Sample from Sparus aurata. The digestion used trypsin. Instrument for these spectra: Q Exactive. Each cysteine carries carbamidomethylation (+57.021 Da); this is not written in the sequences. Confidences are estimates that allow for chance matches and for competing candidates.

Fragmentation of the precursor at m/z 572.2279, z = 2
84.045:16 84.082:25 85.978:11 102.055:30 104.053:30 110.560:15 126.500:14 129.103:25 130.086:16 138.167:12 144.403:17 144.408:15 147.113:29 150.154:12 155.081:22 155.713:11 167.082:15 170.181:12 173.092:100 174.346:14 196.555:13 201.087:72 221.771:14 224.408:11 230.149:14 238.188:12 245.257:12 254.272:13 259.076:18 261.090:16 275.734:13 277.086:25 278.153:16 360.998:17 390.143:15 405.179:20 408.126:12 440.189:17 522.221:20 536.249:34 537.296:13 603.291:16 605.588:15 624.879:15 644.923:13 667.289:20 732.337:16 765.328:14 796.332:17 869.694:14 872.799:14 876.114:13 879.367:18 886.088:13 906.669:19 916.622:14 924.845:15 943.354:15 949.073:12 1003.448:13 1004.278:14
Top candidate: AEM[Oxidation]EMNQM[Oxidation]K, 0.80 / AEM[Oxidation]EM[Oxidation]NQMK, 0.15
These differ only in where the modification sits.
Neutral mass: 1142.441 Da
Peak assignments, assuming the first:
84.045 16 imm E-H2O
84.082 25 imm K-NH3
85.978 11 n/a
102.055 30 imm E
104.053 30 imm M
110.560 15 n/a
126.500 14 n/a
129.103 25 y1-H2O
130.086 16 y1-NH3
138.167 12 n/a
144.403 17 n/a
144.408 15 n/a
147.113 29 y1
150.154 12 n/a
155.081 22 n/a
155.713 11 n/a
167.082 15 n/a
170.181 12 n/a
173.092 100 a2
174.346 14 n/a
196.555 13 n/a
201.087 72 b2
221.771 14 n/a
224.408 11 n/a
230.149 14 y2-CH4SO
238.188 12 n/a
245.257 12 n/a
254.272 13 n/a
259.076 18 n/a
261.090 16 n/a
275.734 13 n/a
277.086 25 n/a
278.153 16 n/a
360.998 17 n/a
390.143 15 NQM[Oxidation] internal
405.179 20 y3-NH3
408.126 12 M[Oxidation]EM internal
440.189 17 n/a
522.221 20 n/a
536.249 34 y4
537.296 13 n/a
603.291 16 y5-CH4SO
605.588 15 n/a
624.879 15 n/a
644.923 13 n/a
667.289 20 y5
732.337 16 y6-CH4SO
765.328 14 n/a
796.332 17 y6
869.694 14 n/a
872.799 14 n/a
876.114 13 n/a
879.367 18 y7-CH4SO
886.088 13 n/a
906.669 19 n/a
916.622 14 n/a
924.845 15 n/a
943.354 15 n/a
949.073 12 n/a
1003.448 13 n/a
1004.278 14 n/a